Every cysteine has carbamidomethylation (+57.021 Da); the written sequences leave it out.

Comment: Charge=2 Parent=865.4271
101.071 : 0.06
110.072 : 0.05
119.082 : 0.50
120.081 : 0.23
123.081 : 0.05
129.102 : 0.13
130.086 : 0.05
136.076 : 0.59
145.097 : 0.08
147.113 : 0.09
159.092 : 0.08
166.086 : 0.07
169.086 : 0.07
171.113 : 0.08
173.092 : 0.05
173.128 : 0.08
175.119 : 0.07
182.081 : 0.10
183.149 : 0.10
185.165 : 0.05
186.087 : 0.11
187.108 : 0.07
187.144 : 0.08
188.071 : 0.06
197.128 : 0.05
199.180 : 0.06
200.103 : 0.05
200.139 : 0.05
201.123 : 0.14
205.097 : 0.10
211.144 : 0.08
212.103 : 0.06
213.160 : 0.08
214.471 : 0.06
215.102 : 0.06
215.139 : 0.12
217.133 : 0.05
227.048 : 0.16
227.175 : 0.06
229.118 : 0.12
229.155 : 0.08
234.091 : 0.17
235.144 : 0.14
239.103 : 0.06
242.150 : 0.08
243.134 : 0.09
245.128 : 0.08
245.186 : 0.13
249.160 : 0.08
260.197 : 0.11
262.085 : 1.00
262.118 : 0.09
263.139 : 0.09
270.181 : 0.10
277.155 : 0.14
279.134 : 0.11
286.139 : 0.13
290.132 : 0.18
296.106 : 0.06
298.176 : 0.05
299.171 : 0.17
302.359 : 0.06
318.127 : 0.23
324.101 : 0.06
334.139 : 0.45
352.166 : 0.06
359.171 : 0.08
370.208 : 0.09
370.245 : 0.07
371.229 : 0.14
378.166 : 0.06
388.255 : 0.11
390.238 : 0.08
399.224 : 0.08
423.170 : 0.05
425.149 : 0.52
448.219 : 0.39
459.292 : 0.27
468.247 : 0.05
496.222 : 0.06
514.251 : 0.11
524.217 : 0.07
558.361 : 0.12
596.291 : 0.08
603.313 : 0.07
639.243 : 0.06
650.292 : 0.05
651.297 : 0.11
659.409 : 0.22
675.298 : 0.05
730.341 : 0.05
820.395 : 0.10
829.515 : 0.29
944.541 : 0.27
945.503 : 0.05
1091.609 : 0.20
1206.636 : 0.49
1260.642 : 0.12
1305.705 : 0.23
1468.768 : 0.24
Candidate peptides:
* TCYVDFDGLTVAQLK | confident
Mods: only the fixed ones | Formula: C77H120N18O25S | Monoisotopic mass: 1728.8393 Da | Precursor mass error: +0.2 ppm | Cleavages seen: 12 of 14 | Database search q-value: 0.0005
Assigned peaks:
147.113 y1
260.197 y2
388.255 y3
459.292 y4
558.361 y5
659.409 y6
829.515 y8
944.541 y9
1091.609 y10
1206.636 y11
1305.705 y12
1468.768 y13
262.085 b2
425.149 b3
524.217 b4
639.243 b5
129.102 y1-18
130.086 y1-17
370.245 y3-18
371.229 y3-17
234.091 a2
496.222 a4
171.113 internal GL
173.128 internal TV-28
187.108 internal VD-28
187.144 internal LT-28
197.128 internal LT-18
200.103 internal AQ
201.123 internal TV
215.102 internal VD
215.139 internal LT
235.144 internal YV-28
242.150 internal QL
263.139 internal YV
286.139 internal DGL
296.106 internal CY-28
299.171 internal VAQ
324.101 internal CY
378.166 internal YVD
423.170 internal CYV
101.071 imm. Q
120.081 imm. F
136.076 imm. Y

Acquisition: The sample was taken from Legionella pneumophila. The peptides result from digestion with trypsin. Precursors were fragmented using HCD; instrument: Q Exactive.